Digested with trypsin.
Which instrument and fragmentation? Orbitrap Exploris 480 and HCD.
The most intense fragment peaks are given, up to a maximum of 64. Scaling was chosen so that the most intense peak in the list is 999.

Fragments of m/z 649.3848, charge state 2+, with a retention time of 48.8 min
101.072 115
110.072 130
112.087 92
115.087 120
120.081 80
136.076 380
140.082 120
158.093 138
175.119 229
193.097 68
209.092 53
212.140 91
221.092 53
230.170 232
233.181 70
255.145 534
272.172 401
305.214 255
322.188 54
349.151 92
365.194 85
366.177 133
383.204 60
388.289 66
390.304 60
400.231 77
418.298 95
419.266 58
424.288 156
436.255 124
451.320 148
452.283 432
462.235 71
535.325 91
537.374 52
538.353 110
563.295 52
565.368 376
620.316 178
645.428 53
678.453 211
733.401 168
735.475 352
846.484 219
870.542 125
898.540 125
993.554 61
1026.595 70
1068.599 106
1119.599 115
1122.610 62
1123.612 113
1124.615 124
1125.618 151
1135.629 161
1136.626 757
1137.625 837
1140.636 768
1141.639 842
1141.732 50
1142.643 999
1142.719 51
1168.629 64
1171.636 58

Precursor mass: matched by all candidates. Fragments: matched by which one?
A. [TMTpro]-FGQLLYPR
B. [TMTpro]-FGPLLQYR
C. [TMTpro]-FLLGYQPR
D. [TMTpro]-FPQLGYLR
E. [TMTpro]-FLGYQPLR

C: [TMTpro]-FLLGYQPR. A count of matched b and y ions gives 5 for A, 3 for B, 13 for C, 3 for D and 5 for E.

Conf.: 99%
Peak annotations: 101.072 [imm. Q]; 112.087 [imm. R-NH3]; 120.081 [imm. F]; 136.076 [imm. Y]; 158.093 [y1-NH3]; 175.119 [y1]; 255.145 [y2-NH3]; 272.172 [y2]; 305.214 [whole tag]; 349.151 [int(GYQ)]; 383.204 [y3-NH3]; 400.231 [y3]; 424.288 [a1]; 452.283 [b1]; 462.235 [int(LGYQ)]; 537.374 [a2]; 563.295 [y4]; 565.368 [b2]; 620.316 [y5]; 678.453 [b3]; 733.401 [y6]; 735.475 [b4]; 846.484 [y7]; 870.542 [a5]; 898.540 [b5]; 1026.595 [b6]